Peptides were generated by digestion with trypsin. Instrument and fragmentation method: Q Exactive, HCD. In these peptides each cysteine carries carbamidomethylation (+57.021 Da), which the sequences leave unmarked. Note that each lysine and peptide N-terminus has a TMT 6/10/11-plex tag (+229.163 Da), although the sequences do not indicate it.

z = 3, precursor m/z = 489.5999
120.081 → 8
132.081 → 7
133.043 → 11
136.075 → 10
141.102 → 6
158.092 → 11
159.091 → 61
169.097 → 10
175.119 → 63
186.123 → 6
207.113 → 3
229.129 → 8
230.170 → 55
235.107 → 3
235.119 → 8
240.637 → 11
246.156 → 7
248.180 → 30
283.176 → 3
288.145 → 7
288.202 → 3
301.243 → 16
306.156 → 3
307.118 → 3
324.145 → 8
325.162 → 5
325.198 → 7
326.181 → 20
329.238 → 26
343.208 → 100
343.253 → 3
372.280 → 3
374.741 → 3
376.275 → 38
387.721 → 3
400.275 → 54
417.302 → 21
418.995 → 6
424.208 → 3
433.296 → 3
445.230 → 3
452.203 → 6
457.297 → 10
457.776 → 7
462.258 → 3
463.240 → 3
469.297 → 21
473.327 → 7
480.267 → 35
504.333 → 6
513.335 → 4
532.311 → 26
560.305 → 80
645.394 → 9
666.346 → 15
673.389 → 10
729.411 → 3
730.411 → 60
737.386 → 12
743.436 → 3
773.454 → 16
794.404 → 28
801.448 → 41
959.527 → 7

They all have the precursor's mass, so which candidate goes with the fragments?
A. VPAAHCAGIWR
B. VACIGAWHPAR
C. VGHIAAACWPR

Pick B, VACIGAWHPAR. Count the b and y ions that match: 2 for A, 14 for B and 2 for C.

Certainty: 0.99
Annotated peaks: 175.119 -> y1 +R, 246.156 -> y2 +A, 343.208 -> y3 +P, 480.267 -> y4 +H, 240.637 -> y4++, 666.346 -> y5 +W, 737.386 -> y6 +A, 794.404 -> y7 +G, 329.238 -> b1 +V, 400.275 -> b2 +A, 560.305 -> b3 +C, 673.389 -> b4 +I, 730.411 -> b5 +G, 801.448 -> b6 +A, 158.092 -> y1-NH3, 229.129 -> y2-NH3, 325.198 -> y3-H2O, 326.181 -> y3-NH3, 462.258 -> y4-H2O, 463.240 -> y4-NH3, 325.162 -> y5-NH3++, 301.243 -> a1, 372.280 -> a2, 532.311 -> a3, 645.394 -> a4, 773.454 -> a6, 141.102 -> int(PA-CO), 169.097 -> int(PA), 235.119 -> int(HP), 306.156 -> int(HPA), 324.145 -> int(WH), 452.203 -> int(GAWH), 133.043 -> imm. C(cam), 159.091 -> imm. W, 230.170 -> tag ion